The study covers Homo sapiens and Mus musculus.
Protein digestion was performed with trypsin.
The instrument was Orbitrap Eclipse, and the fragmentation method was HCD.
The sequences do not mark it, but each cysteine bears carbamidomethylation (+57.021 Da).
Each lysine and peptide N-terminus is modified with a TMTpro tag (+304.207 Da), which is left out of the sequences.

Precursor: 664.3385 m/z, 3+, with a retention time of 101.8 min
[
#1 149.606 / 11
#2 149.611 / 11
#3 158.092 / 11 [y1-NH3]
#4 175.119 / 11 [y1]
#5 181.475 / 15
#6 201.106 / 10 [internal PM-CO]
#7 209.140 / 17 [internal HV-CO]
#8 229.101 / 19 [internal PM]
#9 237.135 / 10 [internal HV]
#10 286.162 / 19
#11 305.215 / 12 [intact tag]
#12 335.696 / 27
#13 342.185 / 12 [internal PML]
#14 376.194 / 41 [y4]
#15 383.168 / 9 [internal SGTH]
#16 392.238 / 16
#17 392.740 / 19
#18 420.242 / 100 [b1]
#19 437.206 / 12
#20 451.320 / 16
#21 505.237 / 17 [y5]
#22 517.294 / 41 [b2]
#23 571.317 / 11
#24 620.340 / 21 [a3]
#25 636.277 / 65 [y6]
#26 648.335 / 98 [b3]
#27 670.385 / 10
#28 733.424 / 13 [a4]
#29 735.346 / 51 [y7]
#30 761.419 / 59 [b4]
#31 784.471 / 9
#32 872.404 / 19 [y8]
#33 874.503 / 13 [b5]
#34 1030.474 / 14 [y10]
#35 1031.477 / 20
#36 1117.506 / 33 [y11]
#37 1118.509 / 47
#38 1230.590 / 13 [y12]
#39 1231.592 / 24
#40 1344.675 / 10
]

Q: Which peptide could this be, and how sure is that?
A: DPMLLSGTHVMEGSGR
Probability: 0.99

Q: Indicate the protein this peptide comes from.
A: Plasma membrane calcium-transporting ATPase 3 (ATP2B3, Q16720, Homo sapiens), residues 258 to 273 (shared; other genes: 5).

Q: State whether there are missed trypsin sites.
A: No missed cleavages.